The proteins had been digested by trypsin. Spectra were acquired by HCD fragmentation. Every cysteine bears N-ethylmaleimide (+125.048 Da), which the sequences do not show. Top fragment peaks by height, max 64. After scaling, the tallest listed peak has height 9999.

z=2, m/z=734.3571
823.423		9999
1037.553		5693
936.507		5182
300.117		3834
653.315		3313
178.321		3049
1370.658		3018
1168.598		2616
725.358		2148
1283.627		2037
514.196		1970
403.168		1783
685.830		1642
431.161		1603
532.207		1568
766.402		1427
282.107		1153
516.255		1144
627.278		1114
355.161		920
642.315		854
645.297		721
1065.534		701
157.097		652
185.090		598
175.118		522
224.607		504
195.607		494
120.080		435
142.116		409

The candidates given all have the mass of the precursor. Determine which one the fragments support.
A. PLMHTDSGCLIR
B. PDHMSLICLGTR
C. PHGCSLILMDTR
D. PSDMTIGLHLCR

Candidate D, PSDMTIGLHLCR. How many b and y ions match? 3 for A, 3 for B, 3 for C and 19 for D.

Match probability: 99%
Assignments:
- 175.12: y1
- 403.17: y2
- 516.26: y3
- 653.32: y4
- 766.40: y5
- 823.42: y6
- 936.51: y7
- 1037.55: y8
- 1168.60: y9
- 1283.63: y10
- 642.32: y10(2+)
- 1370.66: y11
- 685.83: y11(2+)
- 185.09: b2
- 300.12: b3
- 431.16: b4
- 532.21: b5
- 645.30: b6
- 1065.53: b10
- 282.11: b3-H2O
- 514.20: b5-H2O
- 627.28: b6-H2O
- 157.10: a2
- 725.36: parent-H2O(2+)